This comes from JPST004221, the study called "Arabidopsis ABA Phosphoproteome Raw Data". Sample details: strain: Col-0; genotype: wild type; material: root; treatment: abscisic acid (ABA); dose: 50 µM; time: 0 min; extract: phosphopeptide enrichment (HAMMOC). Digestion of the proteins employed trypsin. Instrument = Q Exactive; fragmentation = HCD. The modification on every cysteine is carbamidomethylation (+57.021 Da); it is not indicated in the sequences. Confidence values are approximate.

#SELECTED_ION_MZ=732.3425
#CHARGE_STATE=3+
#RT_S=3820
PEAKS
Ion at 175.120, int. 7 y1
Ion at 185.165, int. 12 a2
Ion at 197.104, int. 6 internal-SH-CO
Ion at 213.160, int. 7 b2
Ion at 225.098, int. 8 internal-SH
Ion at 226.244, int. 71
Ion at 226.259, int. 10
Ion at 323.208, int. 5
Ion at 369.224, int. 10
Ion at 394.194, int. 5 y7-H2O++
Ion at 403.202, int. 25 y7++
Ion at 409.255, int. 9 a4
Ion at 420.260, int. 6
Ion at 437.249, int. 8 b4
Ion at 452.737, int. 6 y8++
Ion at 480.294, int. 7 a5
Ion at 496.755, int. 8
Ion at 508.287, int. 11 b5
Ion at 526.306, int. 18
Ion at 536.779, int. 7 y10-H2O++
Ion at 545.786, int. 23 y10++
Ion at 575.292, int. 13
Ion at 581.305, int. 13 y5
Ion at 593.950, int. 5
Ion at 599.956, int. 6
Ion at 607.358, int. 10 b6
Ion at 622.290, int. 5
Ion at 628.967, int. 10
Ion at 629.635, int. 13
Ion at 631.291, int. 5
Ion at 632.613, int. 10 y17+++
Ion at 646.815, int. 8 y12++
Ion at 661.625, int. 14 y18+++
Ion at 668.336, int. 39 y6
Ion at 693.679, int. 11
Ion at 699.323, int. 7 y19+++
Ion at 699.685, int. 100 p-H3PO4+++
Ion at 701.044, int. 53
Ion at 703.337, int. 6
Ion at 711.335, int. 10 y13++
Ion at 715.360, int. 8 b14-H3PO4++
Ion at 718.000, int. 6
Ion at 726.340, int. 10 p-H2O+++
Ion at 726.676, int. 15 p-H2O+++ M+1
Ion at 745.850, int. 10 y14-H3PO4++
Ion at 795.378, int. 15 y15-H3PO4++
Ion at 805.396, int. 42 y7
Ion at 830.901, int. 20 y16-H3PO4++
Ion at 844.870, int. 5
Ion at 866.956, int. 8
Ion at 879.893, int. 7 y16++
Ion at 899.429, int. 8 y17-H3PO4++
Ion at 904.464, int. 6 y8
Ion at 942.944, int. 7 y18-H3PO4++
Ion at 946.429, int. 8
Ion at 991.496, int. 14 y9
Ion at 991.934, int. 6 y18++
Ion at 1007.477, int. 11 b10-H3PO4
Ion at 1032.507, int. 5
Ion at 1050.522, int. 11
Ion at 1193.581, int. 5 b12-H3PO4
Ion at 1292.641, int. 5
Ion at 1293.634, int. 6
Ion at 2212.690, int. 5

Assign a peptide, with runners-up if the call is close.
1. VLSHAVS[+79.9663]ESDVSVHSTFASR | almost certain, 98%